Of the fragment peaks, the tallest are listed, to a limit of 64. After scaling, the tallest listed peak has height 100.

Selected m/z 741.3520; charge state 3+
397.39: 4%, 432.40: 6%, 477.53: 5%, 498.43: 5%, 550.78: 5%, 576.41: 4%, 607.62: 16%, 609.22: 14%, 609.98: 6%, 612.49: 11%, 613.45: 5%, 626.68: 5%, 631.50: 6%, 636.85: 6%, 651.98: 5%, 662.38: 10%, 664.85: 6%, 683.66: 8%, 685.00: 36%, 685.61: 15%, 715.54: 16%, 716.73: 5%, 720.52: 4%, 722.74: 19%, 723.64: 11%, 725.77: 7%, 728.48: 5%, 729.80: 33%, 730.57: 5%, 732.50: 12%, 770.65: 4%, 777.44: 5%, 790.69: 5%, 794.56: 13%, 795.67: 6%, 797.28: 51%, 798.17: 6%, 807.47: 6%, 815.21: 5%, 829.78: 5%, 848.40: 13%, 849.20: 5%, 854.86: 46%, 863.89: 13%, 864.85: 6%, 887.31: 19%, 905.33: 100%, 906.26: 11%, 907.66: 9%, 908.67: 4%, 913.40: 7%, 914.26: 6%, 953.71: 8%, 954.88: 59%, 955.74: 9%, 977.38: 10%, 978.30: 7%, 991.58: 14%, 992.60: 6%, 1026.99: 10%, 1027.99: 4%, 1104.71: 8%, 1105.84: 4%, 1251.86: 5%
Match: QWVTDYTDIFYKDDASVR - 0.99
Molecular formula: C101H144N24O33; Theoretical neutral mass: 2221.0328 Da; Share of listed intensity explained: 43%; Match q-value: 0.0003; Stretches of unproven order: Q1-W2, F10-K12, A15-R18
Labelled peaks:
m/z 432.40: y4
m/z 550.78: y9++
m/z 607.62: y10++
m/z 662.38: y6
m/z 664.85: y11++
m/z 715.54: y12++
m/z 797.28: y13++
m/z 854.86: y14++
m/z 887.31: b14-H2O++ or b14-NH3++
m/z 905.33: y15++
m/z 954.88: y16++

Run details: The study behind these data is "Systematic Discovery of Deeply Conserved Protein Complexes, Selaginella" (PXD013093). The sample derives from Selaginella moellendorffii. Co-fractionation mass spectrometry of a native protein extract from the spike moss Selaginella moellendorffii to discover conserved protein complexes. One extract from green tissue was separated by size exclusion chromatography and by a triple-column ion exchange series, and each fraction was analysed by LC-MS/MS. Conditions of this sample: run type: fraction series; material: green tissue; extract: native protein extract, size exclusion chromatography; fraction: SEC fraction 06. Proteins were cut into peptides with trypsin. MS used: Orbitrap Fusion Lumos. The fragment scans are low resolution (about ±0.5 m/z).